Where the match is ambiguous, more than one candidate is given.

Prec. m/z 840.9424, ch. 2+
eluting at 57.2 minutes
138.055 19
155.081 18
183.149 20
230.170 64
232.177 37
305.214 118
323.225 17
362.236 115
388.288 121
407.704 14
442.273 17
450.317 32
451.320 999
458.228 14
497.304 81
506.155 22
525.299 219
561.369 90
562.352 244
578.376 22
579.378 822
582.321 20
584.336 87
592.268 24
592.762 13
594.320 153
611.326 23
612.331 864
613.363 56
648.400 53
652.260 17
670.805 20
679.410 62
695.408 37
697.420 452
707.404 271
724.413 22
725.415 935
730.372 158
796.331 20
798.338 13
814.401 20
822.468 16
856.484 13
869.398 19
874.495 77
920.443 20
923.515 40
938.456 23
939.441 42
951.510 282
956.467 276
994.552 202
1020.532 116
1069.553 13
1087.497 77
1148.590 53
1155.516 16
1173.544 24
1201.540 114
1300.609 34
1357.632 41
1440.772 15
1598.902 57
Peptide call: (+304.21)-GYSIPEC(+47.98)QK(+304.21)
ID confidence: high, 90%
Mods: a TMTpro tag on the N-terminus, trioxidation on C7 and a TMTpro tag on K9
Theoretical neutral mass: 1679.8686 Da
Mass error: +1.0 ppm
Explained intensity: 79%
Observed mass: 1679.870 Da
Residues whose order the peaks leave open: none
Peak annotations: 305.214 -> whole tag, 362.236 -> b1+, 451.320 -> y1+, 497.304 -> a2+, 506.155 -> int. PEC(+47.98)Q, 525.299 -> b2+, 561.369 -> y2-H2O+, 562.352 -> y2-NH3+, 579.378 -> y2+, 584.336 -> a3+, 594.320 -> b3-H2O+, 612.331 -> b3+, 697.420 -> a4+, 707.404 -> b4-H2O+, 725.415 -> b4+, 730.372 -> y3+, 822.468 -> b5+, 923.515 -> a6+, 938.456 -> y5-H2O+, 939.441 -> y5-NH3+, 951.510 -> b6+, 956.467 -> y5+, 1069.553 -> y6+

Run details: Sample origin: Rattus norvegicus. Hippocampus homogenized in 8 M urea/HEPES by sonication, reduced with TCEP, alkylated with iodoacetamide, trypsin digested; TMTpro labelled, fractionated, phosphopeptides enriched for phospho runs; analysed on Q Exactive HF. Sample details: material: hippocampus; time: aged (70 weeks old at start); tmt mix: ethanol gavage and water gavage rats; fraction: 22. Enzyme: trypsin. Analysis was carried out on Q Exactive HF.